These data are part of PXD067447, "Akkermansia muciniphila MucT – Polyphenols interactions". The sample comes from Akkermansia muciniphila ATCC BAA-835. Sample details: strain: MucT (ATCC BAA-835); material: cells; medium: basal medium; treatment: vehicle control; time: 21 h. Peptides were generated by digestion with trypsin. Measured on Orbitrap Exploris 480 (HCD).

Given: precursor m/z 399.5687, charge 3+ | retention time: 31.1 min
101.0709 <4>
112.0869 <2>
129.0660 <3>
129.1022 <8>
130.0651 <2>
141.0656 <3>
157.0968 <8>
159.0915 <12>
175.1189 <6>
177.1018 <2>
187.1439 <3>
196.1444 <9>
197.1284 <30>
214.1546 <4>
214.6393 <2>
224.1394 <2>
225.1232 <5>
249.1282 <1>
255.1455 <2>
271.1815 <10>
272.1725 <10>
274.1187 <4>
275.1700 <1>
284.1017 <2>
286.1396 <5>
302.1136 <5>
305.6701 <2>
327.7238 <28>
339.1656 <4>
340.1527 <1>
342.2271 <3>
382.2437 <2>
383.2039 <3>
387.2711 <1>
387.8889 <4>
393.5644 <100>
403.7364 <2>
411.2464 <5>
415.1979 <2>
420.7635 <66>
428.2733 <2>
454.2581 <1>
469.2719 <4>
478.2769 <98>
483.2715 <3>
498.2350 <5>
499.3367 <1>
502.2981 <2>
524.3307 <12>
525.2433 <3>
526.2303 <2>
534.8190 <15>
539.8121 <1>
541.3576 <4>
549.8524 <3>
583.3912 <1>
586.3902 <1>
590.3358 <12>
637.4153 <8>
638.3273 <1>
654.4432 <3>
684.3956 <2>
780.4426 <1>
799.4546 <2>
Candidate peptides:
1) QLDWLLRPR - very strong
Modifications: none
Theoretical neutral mass: 1195.6826 Da
Share of listed intensity explained: 77%
Bond coverage: 8 of 8
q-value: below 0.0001
From protein: RNA helicase (Amuc_0808, B2UQA6)
Position in protein: 1121-1129
Taxon: Akkermansia muciniphila
Measured neutral mass: 1195.684 Da
Residues whose order the peaks leave open: none
Peak labels: 101.07 -> a1; 112.09 -> Imm-R-17; 159.09 -> Imm-W; 175.12 -> y1; 214.15 -> a2; 214.64 -> y3^2; 224.14 -> b2-18; 225.12 -> b2-17; 255.15 -> y2-17; 271.18 -> y4^2; 272.17 -> y2; 274.12 -> int(DW-28); 302.11 -> int(DW); 327.72 -> y5^2; 339.17 -> b3-18; 340.15 -> b3-17; 393.56 -> p-18^3; 411.25 -> y3-17; 415.20 -> int(LDW); 420.76 -> y6^2; 428.27 -> y3; 454.26 -> b7-18^2; 469.27 -> y7-18^2; 478.28 -> y7^2; 524.33 -> y4-17; 525.24 -> b4-18; 526.23 -> b4-17; 534.82 -> y8^2; 541.36 -> y4; 637.42 -> y5-17; 638.33 -> b5-18; 654.44 -> y5